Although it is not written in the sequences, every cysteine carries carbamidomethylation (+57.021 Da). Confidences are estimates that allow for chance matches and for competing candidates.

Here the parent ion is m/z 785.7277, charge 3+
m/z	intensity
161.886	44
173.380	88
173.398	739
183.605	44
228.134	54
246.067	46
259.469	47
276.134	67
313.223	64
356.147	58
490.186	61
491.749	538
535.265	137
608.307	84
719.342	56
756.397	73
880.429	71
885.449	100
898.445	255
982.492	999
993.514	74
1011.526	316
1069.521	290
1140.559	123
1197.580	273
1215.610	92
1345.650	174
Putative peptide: LGGLWQDGALFGASPEEAFYVK (prob. 0.90)
Modifications: none | Monoisotopic mass: 2354.1583 Da | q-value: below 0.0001 | Protein match: Phage tail sheath protein (FEAC_28460, A0A0D8FR14) | Residues: 457-478 | Precursor neutral mass: 2354.161 Da | Peptide ends: one end was not made by the enzyme | Residues the ladder does not order: L1-G3, L4-A9, P15-E16, E17-K22
Peaks accounted for:
228.134: b3
276.134: int FGA
356.147: int PEE
491.749: y8++
535.265: y9++
756.397: y6
880.429: b9-H2O
898.445: b9
982.492: y8
993.514: b10-H2O
1011.526: b10
1069.521: y9
1140.559: y10
1197.580: y11
1215.610: b12

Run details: Species sampled: Ferrimicrobium acidiphilum DSM 19497. Peptides were generated by digestion with trypsin. Spectra were acquired by HCD fragmentation; the instrument was Orbitrap Fusion.